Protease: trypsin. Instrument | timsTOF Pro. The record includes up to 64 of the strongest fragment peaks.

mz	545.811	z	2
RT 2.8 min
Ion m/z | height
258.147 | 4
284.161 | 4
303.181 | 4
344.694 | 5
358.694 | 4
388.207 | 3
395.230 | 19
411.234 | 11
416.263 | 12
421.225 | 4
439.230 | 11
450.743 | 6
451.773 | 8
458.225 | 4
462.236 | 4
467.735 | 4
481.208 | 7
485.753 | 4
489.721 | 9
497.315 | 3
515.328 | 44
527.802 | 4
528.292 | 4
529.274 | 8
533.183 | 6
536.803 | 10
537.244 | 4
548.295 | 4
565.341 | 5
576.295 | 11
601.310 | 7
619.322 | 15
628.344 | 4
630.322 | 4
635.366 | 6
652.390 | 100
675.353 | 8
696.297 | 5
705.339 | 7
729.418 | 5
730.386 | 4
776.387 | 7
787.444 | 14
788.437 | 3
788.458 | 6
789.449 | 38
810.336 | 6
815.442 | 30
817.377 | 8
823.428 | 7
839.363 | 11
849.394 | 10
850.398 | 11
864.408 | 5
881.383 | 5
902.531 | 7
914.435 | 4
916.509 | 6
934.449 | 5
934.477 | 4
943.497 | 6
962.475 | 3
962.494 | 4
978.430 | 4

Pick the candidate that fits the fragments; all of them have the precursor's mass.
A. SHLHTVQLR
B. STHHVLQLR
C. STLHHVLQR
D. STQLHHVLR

C, namely STLHHVLQR.

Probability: 99%
Peak identities:
* 284.16 = b3-H2O+
* 303.18 = y2+
* 388.21 = LHH internal
* 395.23 = y6++
* 411.23 = a4+
* 416.26 = y3+
* 421.23 = b4-H2O+
* 439.23 = b4+
* 451.77 = y7++
* 515.33 = y4+
* 536.80 = prec-H2O++
* 548.30 = a5+
* 576.30 = b5+
* 635.37 = y5-NH3+
* 652.39 = y5+
* 675.35 = b6+
* 788.44 = b7+
* 789.45 = y6+
* 902.53 = y7+
* 916.51 = b8+